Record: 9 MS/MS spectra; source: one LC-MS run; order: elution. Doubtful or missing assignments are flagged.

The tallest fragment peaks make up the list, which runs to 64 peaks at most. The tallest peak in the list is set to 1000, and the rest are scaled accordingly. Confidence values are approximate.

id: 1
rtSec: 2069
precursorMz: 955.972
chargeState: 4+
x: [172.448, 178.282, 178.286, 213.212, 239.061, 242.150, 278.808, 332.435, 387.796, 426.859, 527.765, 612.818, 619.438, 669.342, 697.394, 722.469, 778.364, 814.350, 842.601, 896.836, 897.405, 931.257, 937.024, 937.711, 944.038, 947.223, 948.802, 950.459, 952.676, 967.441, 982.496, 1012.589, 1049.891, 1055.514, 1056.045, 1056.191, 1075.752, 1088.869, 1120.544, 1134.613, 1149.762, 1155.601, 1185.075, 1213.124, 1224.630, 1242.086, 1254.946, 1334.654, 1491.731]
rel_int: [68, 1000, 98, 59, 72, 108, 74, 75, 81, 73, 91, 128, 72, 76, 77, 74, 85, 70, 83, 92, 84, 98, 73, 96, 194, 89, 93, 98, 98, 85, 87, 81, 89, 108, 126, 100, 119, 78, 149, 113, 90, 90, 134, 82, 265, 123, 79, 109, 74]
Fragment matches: no ion series assigned
Peptide: no peptide assigned

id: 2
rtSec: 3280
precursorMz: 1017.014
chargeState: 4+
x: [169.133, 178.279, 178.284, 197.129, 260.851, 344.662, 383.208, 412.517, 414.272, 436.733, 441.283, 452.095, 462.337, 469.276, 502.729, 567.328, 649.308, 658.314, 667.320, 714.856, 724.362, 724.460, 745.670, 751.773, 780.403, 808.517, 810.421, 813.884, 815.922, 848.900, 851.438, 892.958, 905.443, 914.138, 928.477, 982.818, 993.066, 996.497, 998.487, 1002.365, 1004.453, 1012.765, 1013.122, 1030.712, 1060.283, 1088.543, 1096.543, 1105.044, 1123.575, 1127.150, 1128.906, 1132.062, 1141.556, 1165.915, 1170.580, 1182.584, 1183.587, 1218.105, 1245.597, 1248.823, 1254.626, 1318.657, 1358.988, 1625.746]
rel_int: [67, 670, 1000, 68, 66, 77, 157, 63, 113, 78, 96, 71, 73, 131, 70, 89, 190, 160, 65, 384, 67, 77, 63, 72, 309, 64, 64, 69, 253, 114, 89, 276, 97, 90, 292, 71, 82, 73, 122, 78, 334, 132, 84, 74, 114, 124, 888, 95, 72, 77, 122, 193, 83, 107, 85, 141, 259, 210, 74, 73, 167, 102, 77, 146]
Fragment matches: 414.272 y4, 1625.746 y14, 848.900 y15²⁺, 905.443 y16²⁺, 998.487 y17²⁺, 1096.543 y19²⁺, 1132.062 y20²⁺, 1182.584 y21²⁺, 1218.105 y22²⁺, 469.276 b5, 441.283 a5, 1012.765 p-NH3⁴⁺, 383.208 int. PVW, 567.328 int. PVWIA
Peptide: LANGIADDM[Oxidation]LTTTLLAATAPVWIAPAMNVHM[Oxidation]YDHPAVK
Estimated probability: 0.50
Lower-ranked matches: LANGIADDM[Oxidation]LTTTLLAATAPVWIAPAM[Oxidation]NVHMYDHPAVK [0.40]
Protein: Coenzyme A biosynthesis bifunctional protein CoaBC (coaBC, O35033)

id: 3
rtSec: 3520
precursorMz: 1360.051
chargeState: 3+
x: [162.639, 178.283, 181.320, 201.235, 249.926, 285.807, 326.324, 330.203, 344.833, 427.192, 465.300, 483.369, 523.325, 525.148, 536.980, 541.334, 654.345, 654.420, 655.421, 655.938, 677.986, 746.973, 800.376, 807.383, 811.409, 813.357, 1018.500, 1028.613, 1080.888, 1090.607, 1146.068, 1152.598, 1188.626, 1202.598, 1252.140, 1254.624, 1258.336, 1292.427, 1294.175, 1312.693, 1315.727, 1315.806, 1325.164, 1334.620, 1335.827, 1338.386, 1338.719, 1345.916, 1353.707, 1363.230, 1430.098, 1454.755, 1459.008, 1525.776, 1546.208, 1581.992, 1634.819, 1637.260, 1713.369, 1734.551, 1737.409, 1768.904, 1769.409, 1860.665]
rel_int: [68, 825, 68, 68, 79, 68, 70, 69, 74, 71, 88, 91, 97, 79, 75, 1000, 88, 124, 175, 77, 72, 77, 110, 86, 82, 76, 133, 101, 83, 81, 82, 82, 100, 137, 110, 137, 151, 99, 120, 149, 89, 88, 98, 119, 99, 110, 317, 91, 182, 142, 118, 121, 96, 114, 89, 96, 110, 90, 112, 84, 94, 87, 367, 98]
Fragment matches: 541.334 y5, 654.420 y6, 1028.613 y10, 1315.727 y13, 1090.607 y21²⁺, 800.376 b7, 1254.624 b11, 1353.707 b12, 1454.755 b13, 1325.164 b25²⁺, 1768.904 b34²⁺, 330.203 y3-NH3, 523.325 y5-H2O, 811.409 b15-NH3²⁺, 1338.386 p-CH4SO³⁺, 655.421 y6+i, 1338.719 p-CH4SO³⁺+i, 1769.409 b34²⁺+i
Peptide: AAYPIHM[Oxidation]INNIVTPSMAGHPSAIVFLTADAFGVLPPISK isolated at M+1
Estimated probability: 0.90
Calculated monoisotopic mass: 4076.1268 Da

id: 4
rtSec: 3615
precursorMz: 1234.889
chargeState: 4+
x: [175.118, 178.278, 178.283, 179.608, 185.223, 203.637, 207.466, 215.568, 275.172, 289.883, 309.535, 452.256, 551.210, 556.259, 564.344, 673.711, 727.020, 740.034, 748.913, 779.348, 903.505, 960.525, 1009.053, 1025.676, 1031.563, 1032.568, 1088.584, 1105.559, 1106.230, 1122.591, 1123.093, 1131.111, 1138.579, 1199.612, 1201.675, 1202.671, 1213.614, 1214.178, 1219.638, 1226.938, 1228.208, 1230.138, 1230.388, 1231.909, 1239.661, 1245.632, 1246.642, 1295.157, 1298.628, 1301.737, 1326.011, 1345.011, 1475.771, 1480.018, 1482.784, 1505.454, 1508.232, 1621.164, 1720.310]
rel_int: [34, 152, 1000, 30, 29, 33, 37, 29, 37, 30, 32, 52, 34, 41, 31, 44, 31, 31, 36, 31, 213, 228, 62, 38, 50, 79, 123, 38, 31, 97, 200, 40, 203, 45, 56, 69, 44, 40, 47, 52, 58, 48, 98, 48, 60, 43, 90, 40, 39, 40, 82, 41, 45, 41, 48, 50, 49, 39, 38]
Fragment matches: no ion series assigned
Peptide: not identified

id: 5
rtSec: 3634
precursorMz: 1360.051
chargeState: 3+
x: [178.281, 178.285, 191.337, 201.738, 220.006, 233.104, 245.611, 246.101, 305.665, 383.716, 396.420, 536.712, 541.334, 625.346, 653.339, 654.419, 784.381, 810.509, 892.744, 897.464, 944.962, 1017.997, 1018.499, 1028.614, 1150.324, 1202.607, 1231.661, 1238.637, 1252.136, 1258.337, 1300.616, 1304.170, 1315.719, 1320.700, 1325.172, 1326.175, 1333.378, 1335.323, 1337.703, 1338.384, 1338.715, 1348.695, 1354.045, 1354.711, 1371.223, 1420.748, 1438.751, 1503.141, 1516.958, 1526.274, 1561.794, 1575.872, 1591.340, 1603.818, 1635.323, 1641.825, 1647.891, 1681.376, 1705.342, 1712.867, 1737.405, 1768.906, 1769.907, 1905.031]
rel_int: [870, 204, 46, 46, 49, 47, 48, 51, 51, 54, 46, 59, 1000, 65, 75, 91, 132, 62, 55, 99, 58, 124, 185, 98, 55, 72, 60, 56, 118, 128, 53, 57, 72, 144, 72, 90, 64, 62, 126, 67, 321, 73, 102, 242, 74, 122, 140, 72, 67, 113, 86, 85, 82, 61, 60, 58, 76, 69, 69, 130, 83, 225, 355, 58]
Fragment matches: 541.334 y5, 654.419 y6, 810.509 y8, 1028.614 y10, 1315.719 y13, 1575.872 y15, 653.339 b6, 784.381 b7, 897.464 b8, 1238.637 b11, 1337.703 b12, 1438.751 b13, 1017.997 b19²⁺, 1325.172 b25²⁺, 1768.906 b34²⁺, 1420.748 b13-H2O, 625.346 a6, 1338.384 p-CH4SO³⁺, 1354.045 p-NH3³⁺, 1018.499 b19²⁺+i, 1338.715 p-CH4SO³⁺+i
Peptide: AAYPIHMINNIVTPSM[Oxidation]AGHPSAIVFLTADAFGVLPPISK isolated at M+1
Estimated probability: 0.90
Calculated monoisotopic mass: 4076.1268 Da

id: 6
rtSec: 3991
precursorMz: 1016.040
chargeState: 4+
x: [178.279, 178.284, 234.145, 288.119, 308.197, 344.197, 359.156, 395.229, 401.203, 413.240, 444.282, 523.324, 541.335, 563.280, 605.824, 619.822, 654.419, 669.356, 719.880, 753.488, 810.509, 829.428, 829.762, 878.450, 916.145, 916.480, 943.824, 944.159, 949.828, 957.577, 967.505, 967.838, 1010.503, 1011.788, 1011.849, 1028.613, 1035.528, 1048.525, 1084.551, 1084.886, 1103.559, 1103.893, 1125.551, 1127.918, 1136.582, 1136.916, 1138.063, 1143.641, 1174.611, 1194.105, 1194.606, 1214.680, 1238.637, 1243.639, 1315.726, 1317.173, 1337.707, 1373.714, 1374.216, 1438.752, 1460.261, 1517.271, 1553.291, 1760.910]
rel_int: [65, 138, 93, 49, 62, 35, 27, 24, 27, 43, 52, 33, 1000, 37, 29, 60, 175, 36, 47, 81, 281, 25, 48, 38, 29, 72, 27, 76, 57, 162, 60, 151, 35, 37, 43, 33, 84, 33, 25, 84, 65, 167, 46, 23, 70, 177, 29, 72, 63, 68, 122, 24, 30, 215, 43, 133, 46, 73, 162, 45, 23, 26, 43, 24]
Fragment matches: 234.145 y2, 444.282 y4, 541.335 y5, 654.419 y6, 753.488 y7, 810.509 y8, 957.577 y9, 1028.613 y10, 1143.641 y11, 1214.680 y12, 1315.726 y13, 1125.551 b10, 563.280 b10²⁺, 1238.637 b11, 619.822 b11²⁺, 1337.707 b12, 669.356 b12²⁺, 1438.752 b13, 719.880 b13²⁺, 1194.105 b23²⁺, 1243.639 b24²⁺, 829.428 b24³⁺, 1317.173 b25²⁺, 878.450 b25³⁺, 1373.714 b26²⁺, 916.145 b26³⁺, 949.828 b27³⁺, 1517.271 b29²⁺, 1011.849 b29³⁺, 1035.528 b30³⁺, 1084.551 b31³⁺, 1103.559 b32³⁺, 1136.582 b33³⁺, 1760.910 b34²⁺, 523.324 y5-H2O, 1011.788 p-NH3⁴⁺, 288.119 int. TAD, 308.197 int. LPP, 359.156 int. TADA, 395.229 int. PPIS, 401.203 int. LTAD, 829.762 b24³⁺+i, 916.480 b26³⁺+i, 1084.886 b31³⁺+i, 1103.893 b32³⁺+i, 1136.916 b33³⁺+i, 1194.606 b23²⁺+i, 1374.216 b26²⁺+i
Peptide: AAYPIHMINNIVTPSMAGHPSAIVFLTADAFGVLPPISK
Estimated probability: 0.90
Calculated monoisotopic mass: 4060.1318 Da
Protein: Phosphoenolpyruvate carboxykinase (ATP) (pckA, P54418)

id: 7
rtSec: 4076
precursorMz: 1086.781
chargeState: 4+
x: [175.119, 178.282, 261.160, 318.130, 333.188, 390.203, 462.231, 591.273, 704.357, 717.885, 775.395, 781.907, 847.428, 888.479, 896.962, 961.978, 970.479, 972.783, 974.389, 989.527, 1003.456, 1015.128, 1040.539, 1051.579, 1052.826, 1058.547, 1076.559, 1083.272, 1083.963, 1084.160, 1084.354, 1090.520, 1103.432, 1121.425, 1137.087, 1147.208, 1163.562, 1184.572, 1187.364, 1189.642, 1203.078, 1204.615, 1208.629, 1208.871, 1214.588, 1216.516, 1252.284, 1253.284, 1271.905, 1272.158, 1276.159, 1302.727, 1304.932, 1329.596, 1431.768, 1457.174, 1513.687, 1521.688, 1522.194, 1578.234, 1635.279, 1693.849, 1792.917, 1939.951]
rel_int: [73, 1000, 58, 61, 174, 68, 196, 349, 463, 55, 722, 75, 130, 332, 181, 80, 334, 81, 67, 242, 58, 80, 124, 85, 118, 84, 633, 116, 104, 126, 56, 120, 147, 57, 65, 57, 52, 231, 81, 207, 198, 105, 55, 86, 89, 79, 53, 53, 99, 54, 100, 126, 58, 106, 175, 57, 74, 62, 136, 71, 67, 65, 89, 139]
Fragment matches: 175.119 y1, 333.188 y3, 462.231 y4, 591.273 y5, 704.357 y6, 775.395 y7, 888.479 y8, 989.527 y9, 1076.559 y10, 1189.642 y11, 1302.727 y12, 1431.768 y13, 1203.078 y22²⁺, 318.130 b3, 1051.579 b10, 781.907 b15²⁺, 1693.849 b16, 847.428 b16²⁺, 1792.917 b17, 896.962 b17²⁺, 1939.951 b18, 970.479 b18²⁺, 1457.174 b27²⁺, 1521.688 b28²⁺, 1578.234 b29²⁺, 1058.547 y10-H2O, 1522.194 b28²⁺+i
Peptide: TTDVTGIIHLPEGVEMVM[Oxidation]PGDNTEM[Oxidation]NVELISTIAIEEGTR
Estimated probability: 0.90
Calculated monoisotopic mass: 4343.0859 Da
Protein: Elongation factor Tu (tuf, P33166)

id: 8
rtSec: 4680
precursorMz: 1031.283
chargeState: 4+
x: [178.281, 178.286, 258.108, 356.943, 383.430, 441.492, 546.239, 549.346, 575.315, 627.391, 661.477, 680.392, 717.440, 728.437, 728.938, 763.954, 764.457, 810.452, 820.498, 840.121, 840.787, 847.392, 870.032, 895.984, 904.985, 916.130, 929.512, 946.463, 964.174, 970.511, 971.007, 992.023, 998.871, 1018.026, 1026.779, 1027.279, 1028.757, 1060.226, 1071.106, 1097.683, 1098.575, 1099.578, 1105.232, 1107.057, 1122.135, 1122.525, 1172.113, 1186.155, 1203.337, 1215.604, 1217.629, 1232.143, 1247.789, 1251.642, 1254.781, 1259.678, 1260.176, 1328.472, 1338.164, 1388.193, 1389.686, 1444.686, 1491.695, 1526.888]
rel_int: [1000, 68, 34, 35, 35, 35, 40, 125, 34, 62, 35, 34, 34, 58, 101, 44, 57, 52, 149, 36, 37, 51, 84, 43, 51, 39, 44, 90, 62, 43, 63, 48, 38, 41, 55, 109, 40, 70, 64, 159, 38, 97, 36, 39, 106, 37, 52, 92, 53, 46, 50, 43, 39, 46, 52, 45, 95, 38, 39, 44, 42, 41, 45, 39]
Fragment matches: 717.440 y6, 1097.683 y10, 549.346 y10²⁺, 627.391 y12²⁺, 728.437 y14²⁺, 763.954 y15²⁺, 820.498 y16²⁺, 870.032 y17²⁺, 1071.106 y20²⁺, 1186.155 y22²⁺, 1259.678 y23²⁺, 840.121 y23³⁺, 847.392 b8, 946.463 b9, 1491.695 b14, 1215.604 b12-H2O, 1026.779 p-H2O⁴⁺, 728.938 y14²⁺+i, 764.457 y15²⁺+i, 1260.176 y23²⁺+i
Peptide: LEQYGGQAVSSIEELM[+15.9949]ETC[+71.0371]DIVIATTGVPGLIKPAFVR
Estimated probability: 0.90
Protein: NAD-dependent malic enzyme 1 (mleA, P54572)

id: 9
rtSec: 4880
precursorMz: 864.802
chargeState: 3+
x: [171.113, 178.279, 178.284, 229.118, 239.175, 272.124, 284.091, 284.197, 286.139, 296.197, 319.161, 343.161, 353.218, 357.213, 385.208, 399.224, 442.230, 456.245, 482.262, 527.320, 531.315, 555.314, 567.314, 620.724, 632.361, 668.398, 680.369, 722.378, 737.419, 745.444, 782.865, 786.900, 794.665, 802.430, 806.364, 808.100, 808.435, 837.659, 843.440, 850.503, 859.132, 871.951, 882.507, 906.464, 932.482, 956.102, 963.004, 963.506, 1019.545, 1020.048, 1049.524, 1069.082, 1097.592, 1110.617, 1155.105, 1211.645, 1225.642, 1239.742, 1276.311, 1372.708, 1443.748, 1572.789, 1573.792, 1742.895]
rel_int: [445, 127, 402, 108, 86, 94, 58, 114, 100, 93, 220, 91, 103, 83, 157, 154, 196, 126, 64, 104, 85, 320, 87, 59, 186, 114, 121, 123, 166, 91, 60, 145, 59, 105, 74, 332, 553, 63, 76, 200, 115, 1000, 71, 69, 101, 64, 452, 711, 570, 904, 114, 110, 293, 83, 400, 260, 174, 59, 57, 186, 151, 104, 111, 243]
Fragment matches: no ion series assigned
Peptide: no peptide assigned

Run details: The sample under study is from Bacillus subtilis subsp. subtilis str. 168. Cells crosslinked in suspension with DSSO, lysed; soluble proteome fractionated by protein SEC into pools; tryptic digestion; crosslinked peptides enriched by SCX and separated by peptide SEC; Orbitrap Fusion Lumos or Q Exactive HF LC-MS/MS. Experimental condition: strain: 168; material: cells, soluble proteome; treatment: in-cell crosslinking with DSSO; extract: crosslinked peptides enriched by cation exchange and size exclusion chromatography. The digesting enzyme was trypsin. The mass spectrometer was Orbitrap Fusion Lumos.